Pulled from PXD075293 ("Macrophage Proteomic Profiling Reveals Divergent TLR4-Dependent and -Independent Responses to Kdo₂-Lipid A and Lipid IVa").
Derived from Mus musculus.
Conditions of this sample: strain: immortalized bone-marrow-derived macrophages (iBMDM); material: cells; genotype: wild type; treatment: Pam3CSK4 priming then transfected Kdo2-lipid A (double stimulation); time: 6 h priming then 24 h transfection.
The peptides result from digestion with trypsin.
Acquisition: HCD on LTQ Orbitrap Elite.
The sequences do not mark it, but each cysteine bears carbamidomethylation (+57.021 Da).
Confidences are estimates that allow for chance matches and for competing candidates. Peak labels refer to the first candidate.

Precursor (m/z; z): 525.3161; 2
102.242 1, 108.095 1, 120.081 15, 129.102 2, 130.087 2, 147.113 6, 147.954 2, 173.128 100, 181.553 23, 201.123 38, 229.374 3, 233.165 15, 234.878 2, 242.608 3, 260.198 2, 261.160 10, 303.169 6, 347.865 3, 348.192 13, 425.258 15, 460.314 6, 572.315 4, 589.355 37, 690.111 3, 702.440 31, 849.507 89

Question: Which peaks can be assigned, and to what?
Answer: 120.08 = imm. F, 129.10 = y1-18, 130.09 = y1-17, 147.11 = y1, 173.13 = a2, 201.12 = b2, 233.17 = int(LF-28), 260.20 = y2, 261.16 = int(LF), 348.19 = b3, 425.26 = y7(2+), 460.31 = y4, 589.36 = y5, 702.44 = y6, 849.51 = y7

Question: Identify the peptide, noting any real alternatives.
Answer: SLFIESLIK
Estimated probability: 0.99
Other possibilities: none

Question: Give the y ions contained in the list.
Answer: y1, y2, y4, y5, y6 and y7.

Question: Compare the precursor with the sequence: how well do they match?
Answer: Since the calculated m/z is 525.3157, the error works out to +0.8 ppm.